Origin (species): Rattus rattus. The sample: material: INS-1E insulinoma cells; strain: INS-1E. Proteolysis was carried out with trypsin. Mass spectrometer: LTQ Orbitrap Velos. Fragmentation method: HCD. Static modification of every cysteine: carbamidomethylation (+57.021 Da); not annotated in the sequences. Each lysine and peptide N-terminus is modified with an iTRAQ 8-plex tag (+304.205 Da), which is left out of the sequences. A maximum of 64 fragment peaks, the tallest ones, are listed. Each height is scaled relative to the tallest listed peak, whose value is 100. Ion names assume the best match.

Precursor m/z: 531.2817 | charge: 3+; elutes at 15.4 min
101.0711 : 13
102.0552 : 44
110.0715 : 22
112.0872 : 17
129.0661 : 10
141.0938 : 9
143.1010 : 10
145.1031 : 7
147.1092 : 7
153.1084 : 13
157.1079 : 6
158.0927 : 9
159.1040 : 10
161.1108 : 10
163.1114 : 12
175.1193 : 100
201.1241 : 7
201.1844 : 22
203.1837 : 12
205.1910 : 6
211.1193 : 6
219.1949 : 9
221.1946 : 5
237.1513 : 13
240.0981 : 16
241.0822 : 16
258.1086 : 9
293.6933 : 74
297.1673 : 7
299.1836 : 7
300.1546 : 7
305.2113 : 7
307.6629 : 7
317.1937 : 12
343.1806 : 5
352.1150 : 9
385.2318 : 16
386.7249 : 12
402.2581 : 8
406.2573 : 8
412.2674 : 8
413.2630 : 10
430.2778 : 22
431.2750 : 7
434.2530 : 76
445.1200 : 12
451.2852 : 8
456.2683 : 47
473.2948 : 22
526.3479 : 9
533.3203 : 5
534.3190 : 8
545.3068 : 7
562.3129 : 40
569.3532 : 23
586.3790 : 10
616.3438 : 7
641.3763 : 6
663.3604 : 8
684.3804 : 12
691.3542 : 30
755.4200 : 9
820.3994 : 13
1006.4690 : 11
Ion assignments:
imm Q	101.0711
imm E	102.0552
imm R-NH3	112.0872
y1-H2O	157.1079
y1-NH3	158.0927
y1	175.1193
y4²⁺	237.1513
QE-H2O internal	240.0981
QE internal	258.1086
y5²⁺	293.6933
AAR internal	299.1836
ADI internal	300.1546
whole tag	305.2113
y3-NH3	385.2318
y7²⁺	386.7249
y3	402.2581
a1	406.2573
IAAR internal	412.2674
b1	434.2530
y4-NH3	456.2683
y4	473.2948
a2	534.3190
b2	562.3129
y5-NH3	569.3532
y5	586.3790
a3	663.3604
y6-NH3	684.3804
b3	691.3542
y7-NH3	755.4200
b4	820.3994
b6	1006.4690
Peptide: EQEEADIAARR
How sure: 99%
Precursor error: -2.2 ppm
Bond coverage: 8 of 10
Protein: Sorbin and SH3 domain containing 1 (Sorbs1, A0ABK0LDC1)
Order taken from the database: A5-D6, A9-R10